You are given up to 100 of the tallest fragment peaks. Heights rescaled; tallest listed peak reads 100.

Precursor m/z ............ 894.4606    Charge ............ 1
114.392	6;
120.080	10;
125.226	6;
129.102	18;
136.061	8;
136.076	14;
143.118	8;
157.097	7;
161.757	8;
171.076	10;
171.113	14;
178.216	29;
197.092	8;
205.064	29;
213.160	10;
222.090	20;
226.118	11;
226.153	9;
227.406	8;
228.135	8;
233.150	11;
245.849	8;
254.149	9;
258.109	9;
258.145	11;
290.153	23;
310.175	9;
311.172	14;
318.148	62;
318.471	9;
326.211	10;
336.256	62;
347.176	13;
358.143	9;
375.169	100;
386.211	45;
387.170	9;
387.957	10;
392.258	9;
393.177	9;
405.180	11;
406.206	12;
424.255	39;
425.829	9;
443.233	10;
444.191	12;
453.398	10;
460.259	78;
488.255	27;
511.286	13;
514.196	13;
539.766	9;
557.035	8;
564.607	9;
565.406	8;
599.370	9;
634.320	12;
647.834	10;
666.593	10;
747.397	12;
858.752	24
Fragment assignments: 233.15 y2 +TL | 171.11 b2 +GL | 318.15 b3 +M(+15.99) | 375.17 b4 +G | 488.26 b5 +I | 254.15 b3-CH4SO | 311.17 b4-CH4SO | 424.26 b5-CH4SO | 511.29 b6-CH4SO | 143.12 a2 | 290.15 a3 | 347.18 a4 | 460.26 a5 | 258.15 int(GIS) | 405.18 int(M(+15.99)GIS)
Peptide candidates:
* GLM(+15.99)GISSTL [99%]
Error: +0.6 ppm
Explained intensity: 42%
Cleavages seen: 5 of 8
Source protein: NF-kappa-B inhibitor epsilon (NFKBIE, O00221)
Protein's organism: Homo sapiens
Neutral mass: 893.453 Da
Residues the ladder does not order: G1-L2, T8-L9

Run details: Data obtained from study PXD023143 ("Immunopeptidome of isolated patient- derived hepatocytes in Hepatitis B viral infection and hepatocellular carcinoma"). The origin of the sample is Homo sapiens. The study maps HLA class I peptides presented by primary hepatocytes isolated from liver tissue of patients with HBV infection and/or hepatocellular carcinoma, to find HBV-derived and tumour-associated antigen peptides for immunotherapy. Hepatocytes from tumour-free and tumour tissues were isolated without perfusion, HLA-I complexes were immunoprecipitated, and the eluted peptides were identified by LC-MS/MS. HLA-I immunoprecipitation from isolated hepatocytes; peptides eluted with 0.15% TFA, 10 kDa filtered, C18/HLB desalted; nanoLC (50 cm C18, 2 h gradient) on Orbitrap Fusion Lumos, positive mode, DDA with HCD fragmentation. Recorded for this sample: extract: HLA-I bound peptides (immunoprecipitation). Digestion: none; peptides measured without protease treatment. How were the spectra acquired? On Orbitrap Fusion Lumos, using HCD.